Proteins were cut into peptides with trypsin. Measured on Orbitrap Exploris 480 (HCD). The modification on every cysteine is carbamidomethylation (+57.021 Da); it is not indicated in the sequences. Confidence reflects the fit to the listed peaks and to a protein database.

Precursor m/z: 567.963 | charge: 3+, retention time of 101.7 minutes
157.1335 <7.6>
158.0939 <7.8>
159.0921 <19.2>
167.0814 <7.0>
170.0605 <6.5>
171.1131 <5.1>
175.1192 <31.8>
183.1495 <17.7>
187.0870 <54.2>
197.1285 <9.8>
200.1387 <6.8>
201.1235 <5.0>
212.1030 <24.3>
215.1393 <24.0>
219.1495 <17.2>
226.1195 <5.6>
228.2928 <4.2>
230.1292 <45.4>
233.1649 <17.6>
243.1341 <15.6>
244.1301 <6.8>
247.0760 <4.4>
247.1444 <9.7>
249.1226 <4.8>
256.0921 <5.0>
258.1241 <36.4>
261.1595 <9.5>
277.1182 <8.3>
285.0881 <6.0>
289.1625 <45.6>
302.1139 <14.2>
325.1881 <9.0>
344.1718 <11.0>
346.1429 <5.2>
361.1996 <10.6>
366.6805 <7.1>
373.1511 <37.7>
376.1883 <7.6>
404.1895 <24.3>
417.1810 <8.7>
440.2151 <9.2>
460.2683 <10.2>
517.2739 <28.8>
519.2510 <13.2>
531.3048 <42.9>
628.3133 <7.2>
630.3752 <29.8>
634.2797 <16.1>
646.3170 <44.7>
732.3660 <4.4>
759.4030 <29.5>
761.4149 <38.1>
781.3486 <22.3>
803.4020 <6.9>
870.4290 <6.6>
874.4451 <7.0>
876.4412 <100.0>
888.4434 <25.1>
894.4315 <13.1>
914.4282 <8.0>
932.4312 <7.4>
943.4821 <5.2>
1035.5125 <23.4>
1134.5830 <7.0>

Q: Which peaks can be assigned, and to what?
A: y3 289.1625; y6 646.3170; y1 175.1192; y7 759.4030; y5 517.2739; y8 888.4434; y4 404.1895; b2 212.1030; y9 1035.5125; b4 440.2151; b3 325.1881; y1-NH3 158.0939; int VFE 376.1883; y10 1134.5830; y8-H2O 870.4290; b8 943.4821

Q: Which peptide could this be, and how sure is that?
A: PNIDKVFEIEIDGGR
Certainty: firm, 99%
Other possibilities: none

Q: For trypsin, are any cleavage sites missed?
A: 1 skipped, after K5.

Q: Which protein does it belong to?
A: Vitellogenin (VG, Q27309), residues 108 to 122; it is shared, with other genes numbering 1.